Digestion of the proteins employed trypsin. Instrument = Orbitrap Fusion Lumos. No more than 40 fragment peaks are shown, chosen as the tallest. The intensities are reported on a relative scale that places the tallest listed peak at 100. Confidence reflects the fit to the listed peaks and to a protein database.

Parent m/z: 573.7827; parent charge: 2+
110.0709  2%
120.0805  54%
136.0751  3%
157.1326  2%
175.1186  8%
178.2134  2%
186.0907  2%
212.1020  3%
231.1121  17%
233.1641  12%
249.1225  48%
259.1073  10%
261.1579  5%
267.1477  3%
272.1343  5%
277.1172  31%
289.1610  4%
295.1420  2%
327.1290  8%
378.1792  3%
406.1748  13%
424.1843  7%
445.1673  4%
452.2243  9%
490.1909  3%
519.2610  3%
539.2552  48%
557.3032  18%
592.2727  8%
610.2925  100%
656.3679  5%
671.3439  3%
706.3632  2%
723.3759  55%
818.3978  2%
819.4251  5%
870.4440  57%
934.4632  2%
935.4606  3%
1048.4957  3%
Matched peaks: 610.2925 y5, 870.4440 y7, 723.3759 y6, 120.0805 imm F, 249.1225 a2, 539.2552 y4, 277.1172 b2, 406.1748 b3-18, 233.1641 int FL-28, 259.1073 b2-18, 452.2243 y3, 175.1186 y1, 424.1843 b3, 272.1343 y2-17, 261.1579 int FL, 289.1610 y2, 519.2610 b4-18, 136.0751 imm Y, 267.1477 int FF-28, 295.1420 int FF
Hits:
1) EFFLASYNR (99%)
Modifications: none
Chemical formula: C54H75N13O15
Explained intensity: 83%
Backbone bonds with an ion: 7 of 8
Measured neutral mass: 1145.551 Da
Order taken from the database: E1-F2